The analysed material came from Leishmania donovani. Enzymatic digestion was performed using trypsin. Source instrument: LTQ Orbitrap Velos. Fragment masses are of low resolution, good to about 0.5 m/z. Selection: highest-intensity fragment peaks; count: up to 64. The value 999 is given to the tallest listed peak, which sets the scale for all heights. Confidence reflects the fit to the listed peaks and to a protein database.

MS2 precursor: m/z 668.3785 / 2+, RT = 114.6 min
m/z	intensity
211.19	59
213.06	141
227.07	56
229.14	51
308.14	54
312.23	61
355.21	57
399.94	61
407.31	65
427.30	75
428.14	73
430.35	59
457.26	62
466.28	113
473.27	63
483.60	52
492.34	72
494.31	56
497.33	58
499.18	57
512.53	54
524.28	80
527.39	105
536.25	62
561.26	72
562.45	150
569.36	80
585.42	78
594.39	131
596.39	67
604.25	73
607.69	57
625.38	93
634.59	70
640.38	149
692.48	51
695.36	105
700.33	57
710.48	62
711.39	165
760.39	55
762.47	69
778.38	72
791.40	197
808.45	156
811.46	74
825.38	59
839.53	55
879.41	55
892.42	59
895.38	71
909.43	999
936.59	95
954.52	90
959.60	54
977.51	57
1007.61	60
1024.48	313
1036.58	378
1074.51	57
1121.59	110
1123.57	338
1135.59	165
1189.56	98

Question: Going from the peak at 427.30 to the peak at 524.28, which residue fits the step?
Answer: The spacing comes out at 96.98. That corresponds to proline (P), residue mass 97.05.

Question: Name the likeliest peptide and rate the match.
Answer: LVVDPLMNVAHK - 0.99

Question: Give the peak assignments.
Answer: b2 (213.06), b3 (312.23), y3 (355.21), b4 (427.30), b5 (524.28), y10 2+ (562.45), y8-NH3 (892.42), y8 (909.43), y9 (1024.48), y10 (1123.57), b11 (1189.56)

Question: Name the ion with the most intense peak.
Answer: It is y8 at m/z 909.43: the last 8 residues (PLMNVAHK), charge 1+.

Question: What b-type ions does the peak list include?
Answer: b2, b3, b4, b5 and b11.

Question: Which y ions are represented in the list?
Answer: y3, y8, y9 and y10.